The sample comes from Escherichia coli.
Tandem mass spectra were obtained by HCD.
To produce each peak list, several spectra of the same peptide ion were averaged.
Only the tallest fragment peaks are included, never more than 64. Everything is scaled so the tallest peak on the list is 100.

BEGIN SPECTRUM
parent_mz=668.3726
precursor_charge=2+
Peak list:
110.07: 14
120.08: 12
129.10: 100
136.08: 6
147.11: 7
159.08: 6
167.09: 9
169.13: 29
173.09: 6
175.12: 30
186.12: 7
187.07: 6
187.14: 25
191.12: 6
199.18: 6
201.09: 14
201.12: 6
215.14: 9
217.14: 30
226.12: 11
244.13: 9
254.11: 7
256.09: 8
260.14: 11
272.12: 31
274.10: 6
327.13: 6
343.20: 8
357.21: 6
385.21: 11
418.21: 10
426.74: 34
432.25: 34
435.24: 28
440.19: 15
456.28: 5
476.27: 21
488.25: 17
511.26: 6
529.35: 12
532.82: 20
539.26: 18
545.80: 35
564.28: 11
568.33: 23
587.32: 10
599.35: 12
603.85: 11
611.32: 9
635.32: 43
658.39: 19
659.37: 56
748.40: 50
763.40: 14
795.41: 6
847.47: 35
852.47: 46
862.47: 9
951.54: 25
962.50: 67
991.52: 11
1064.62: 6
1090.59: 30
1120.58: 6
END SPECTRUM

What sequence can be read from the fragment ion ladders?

Taking the precursor at m/z 668.3726 with its charge of 2+, we get a neutral mass of 1334.731 Da.

y ions, from the C-terminus, starting at water plus a proton (19.018):
y1 175.12: +156.10 = R
y(n) 529.35: +354.23 = unidentified residues
y(n) 658.39: +129.04 = E
y(n) 852.47: +194.08 = a gap consistent with G + H
y(n) 951.54: +99.07 = V
y(n) 1064.62: +113.08 = L/I
The last y ion falls 271.12 short of MH+, which corresponds to a gap consistent with D + R

The b series goes from the N-terminus, and its starting value is a proton (1.007):
b2 201.09: +200.08 = a gap consistent with A + E
b3 272.12: +71.03 = A
b4 385.21: +113.09 = L/I
b(n) 991.52: +606.31 = unidentified residues
b(n) 1090.59: +99.07 = V
Step from the last b ion to MH+ less water: 227.14 = a gap consistent with A + R, or L/I + N, or Q + V

b 991.52 plus y 529.35 differs from the neutral mass plus two protons by 184.12 = a gap consistent with A + L/I
b 1090.59 plus y 175.12 differs from the neutral mass plus two protons by 71.04 = A

Together the steps give [200.08]ALV[194.08]E[184.12]VAR, with each open stretch written as its mass. L stands for leucine or isoleucine, which have the same mass.

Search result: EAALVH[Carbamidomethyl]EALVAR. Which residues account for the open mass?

- EA: calculated 200.080, observed 200.08
- H[Carbamidomethyl]: calculated 194.080, observed 194.08
- AL: calculated 184.121, observed 184.12
Whole peptide: calculated 1334.731 Da, measured 1334.731.

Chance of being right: 0.99
Fragment ions: 110.07 imm. H, 173.09 a2, 175.12 y1, 201.09 b2, 244.13 a3, 254.11 b3-18, 272.12 b3, 357.21 a4, 385.21 b4, 426.74 y7(2+), 476.27 y8(2+), 529.35 y5, 532.82 y9(2+), 545.80 b10(2+), 568.33 y10(2+), 603.85 y11(2+), 658.39 y6, 659.37 precursor-18(2+), 852.47 y7, 951.54 y8, 991.52 b9, 1064.62 y9, 1090.59 b10